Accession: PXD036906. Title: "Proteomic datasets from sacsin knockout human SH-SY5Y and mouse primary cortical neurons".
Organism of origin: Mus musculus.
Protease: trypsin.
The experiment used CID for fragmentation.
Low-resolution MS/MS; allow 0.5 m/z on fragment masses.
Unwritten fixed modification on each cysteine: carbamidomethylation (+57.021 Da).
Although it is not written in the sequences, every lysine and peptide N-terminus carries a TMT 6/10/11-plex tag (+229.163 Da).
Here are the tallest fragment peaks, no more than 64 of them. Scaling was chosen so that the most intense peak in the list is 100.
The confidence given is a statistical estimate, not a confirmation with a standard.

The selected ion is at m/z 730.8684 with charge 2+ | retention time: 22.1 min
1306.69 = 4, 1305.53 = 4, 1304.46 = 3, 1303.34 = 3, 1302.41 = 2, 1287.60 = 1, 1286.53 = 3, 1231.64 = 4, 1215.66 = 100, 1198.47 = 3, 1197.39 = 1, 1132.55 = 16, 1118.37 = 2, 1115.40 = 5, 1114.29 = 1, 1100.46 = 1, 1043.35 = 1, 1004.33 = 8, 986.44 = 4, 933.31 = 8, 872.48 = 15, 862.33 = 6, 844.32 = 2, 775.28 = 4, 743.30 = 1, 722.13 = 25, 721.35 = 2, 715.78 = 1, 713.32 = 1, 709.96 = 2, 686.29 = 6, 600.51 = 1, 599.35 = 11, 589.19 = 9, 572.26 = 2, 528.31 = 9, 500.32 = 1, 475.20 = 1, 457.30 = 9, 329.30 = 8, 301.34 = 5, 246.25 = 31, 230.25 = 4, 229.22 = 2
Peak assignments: 246.25 [y2 +AR], 475.20 [y5 +GGD], 589.19 [y6 +N], 775.28 [y8 +GE], 862.33 [y9 +S], 933.31 [y10 +A], 1004.33 [y11 +A], 1132.55 [y12 +Q], 329.30 [b1 +V], 457.30 [b2 +Q], 528.31 [b3 +A], 599.35 [b4 +A], 686.29 [b5 +S], 872.48 [b7 +GE], 1215.66 [b11], 1286.53 [b12 +A], 572.26 [y6-NH3], 1115.40 [y12-NH3], 1198.47 [b11-NH3], 301.34 [a1], 500.32 [a3], 722.13 [p-H2O 2+], 600.51 [b4 M+1], 1287.60 [b12 M+1]
Leading candidate: VQAASGENGGDAR (prob. 0.99)
Modifications: only the fixed ones
Formula: C55[13C]4H98N19[15N]O23
Calculated mass: 1459.7218 Da
Mass error: +0.3 ppm
Cleavages seen: 9 of 12
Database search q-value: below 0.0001
Source protein: Oxysterol-binding protein 1 (Osbp, Q3B7Z2)
Position in protein: 653-665
Organism: Mus musculus
Observed mass: 1459.722 Da
Residues whose order the peaks leave open: G6-E7, G9-D11